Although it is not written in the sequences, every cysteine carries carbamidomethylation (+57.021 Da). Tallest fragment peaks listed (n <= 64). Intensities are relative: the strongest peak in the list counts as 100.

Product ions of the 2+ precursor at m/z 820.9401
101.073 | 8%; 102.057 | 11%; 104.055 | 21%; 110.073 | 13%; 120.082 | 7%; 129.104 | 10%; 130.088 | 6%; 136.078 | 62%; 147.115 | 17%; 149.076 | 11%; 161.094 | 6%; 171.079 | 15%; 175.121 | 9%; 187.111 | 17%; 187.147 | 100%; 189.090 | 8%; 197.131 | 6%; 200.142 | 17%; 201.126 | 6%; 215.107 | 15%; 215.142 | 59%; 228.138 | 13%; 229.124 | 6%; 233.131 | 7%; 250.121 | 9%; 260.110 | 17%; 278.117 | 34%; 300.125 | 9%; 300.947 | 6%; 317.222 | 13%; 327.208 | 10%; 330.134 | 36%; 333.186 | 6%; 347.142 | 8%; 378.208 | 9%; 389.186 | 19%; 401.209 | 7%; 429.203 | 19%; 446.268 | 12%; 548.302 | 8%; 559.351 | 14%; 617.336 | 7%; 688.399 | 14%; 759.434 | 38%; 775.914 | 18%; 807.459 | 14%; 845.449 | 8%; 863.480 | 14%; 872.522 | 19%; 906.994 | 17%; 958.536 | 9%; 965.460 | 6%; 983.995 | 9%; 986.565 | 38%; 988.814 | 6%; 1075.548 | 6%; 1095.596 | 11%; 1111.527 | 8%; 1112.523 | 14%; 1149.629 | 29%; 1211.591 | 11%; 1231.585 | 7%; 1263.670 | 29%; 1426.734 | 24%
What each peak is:
mz,ion
102.057,E immonium
129.104,y1-H2O
130.088,y1-NH3
136.078,Y immonium
147.115,y1
187.147,a2
197.131,b2-H2O
200.142,internal NL-CO
215.142,b2
228.138,internal NL
250.121,internal YN-CO
278.117,internal YN
317.222,y3
378.208,b3
446.268,y4
559.351,y5
688.399,y6
759.434,y7
872.522,y8
986.565,y9
1149.629,y10
1263.670,y11
1426.734,y12
Hits:
* TLYNYNLAELEGIK (confidence 99%)
Chemical formula: C75H117N17O24; Theoretical neutral mass: 1639.8457 Da; Precursor mass error: +12.1 ppm; Observed mass: 1639.866 Da; Order not fixed by the main ion series: T1-L2, G12-I13
Another precursor seems to contribute: DVDVVFDTMGGDIQK (2+, m/z 819.90): b2 215.107, b3 330.134, b4 429.203, y6 617.336, y10 1111.527

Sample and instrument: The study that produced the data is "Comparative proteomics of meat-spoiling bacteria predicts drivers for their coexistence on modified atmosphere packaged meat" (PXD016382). Recorded for this sample: material: bacterial cells; medium: meat simulation medium; time: exponential growth phase. The proteins had been digested by trypsin. These are HCD spectra acquired on Q Exactive HF-X.